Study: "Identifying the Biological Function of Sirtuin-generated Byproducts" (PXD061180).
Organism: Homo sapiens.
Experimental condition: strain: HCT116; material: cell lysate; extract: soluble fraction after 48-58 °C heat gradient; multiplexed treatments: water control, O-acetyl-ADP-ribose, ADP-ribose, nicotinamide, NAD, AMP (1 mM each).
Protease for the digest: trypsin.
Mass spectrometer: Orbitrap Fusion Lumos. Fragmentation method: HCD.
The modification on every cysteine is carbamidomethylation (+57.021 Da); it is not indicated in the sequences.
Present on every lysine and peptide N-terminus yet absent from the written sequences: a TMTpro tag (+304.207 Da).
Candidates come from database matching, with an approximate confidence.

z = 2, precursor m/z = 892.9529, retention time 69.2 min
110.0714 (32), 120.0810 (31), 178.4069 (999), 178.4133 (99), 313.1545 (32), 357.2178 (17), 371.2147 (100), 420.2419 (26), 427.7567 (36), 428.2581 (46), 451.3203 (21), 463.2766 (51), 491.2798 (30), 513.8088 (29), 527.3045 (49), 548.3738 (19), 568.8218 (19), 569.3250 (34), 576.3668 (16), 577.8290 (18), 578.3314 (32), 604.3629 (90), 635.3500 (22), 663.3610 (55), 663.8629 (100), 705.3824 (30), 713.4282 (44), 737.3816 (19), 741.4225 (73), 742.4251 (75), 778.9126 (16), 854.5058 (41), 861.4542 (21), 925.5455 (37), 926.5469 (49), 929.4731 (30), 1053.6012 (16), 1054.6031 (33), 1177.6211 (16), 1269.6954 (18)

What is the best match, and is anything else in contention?
DALHLAQTNGM(+15.99)FF [secure, 99%]

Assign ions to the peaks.
- 110.0714: immonium H
- 120.0810: immonium F
- 313.1545: y2
- 420.2419: b1
- 463.2766: b6++
- 491.2798: b2
- 527.3045: b7++
- 568.8218: b8-H2O++
- 576.3668: a3
- 577.8290: b8++
- 604.3629: b3
- 663.3610: b10++
- 713.4282: a4
- 741.4225: b4
- 854.5058: b5
- 925.5455: b6
- 1053.6012: b7

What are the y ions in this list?
y2.